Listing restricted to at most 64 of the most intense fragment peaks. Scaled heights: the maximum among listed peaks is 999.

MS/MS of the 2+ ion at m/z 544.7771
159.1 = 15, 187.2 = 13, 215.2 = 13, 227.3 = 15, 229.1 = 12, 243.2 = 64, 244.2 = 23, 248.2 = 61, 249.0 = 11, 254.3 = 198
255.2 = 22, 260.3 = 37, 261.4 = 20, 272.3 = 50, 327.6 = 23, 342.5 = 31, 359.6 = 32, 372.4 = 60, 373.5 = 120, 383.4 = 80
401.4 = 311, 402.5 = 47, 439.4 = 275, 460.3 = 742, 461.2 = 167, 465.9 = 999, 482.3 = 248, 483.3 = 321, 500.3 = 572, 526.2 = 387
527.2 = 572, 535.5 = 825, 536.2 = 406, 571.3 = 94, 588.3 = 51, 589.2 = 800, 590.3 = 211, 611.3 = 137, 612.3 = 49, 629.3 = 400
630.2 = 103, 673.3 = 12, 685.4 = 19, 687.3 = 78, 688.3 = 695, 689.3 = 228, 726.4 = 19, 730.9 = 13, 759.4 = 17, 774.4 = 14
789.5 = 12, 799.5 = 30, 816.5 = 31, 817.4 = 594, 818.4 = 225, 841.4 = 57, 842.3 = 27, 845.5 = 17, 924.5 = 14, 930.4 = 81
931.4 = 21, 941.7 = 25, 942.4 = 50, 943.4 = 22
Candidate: GTIEVEPN[Deamidated]TK - 0.98
Formula: C46H77N11O19 | Monoisotopic mass: 1087.5397 Da | Precursor error: -0.1 ppm | Matched intensity: 74% | Order not fixed by the main ion series: G1-T2
Matched peaks:
mz,ion
248.2,y2
460.3,y4
589.2,y5
688.3,y6
817.4,y7
930.4,y8
465.9,y8++
159.1,b2
272.3,b3
401.4,b4
500.3,b5
629.3,b6
726.4,b7
841.4,b8
942.4,b9
571.3,y5-H2O
799.5,y7-H2O
254.3,b3-H2O
482.3,b5-H2O
611.3,b6-H2O
535.5,precursor-H2O++
402.5,b4 M+1
461.2,y4 M+1
590.3,y5 M+1
612.3,b6-H2O M+1
630.2,b6 M+1
689.3,y6 M+1
818.4,y7 M+1
842.3,b8 M+1
931.4,y8 M+1
943.4,b9 M+1

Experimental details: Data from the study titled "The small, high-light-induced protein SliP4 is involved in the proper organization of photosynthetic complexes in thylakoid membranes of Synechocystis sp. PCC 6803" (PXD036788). Source organism: Synechocystis sp. PCC 6803. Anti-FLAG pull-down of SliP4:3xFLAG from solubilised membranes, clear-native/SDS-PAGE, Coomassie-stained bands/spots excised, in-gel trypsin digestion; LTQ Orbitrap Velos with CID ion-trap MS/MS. Digestion enzyme: trypsin. Spectrometer: LTQ Orbitrap Velos. Fragment masses are of low resolution, good to about 0.5 m/z.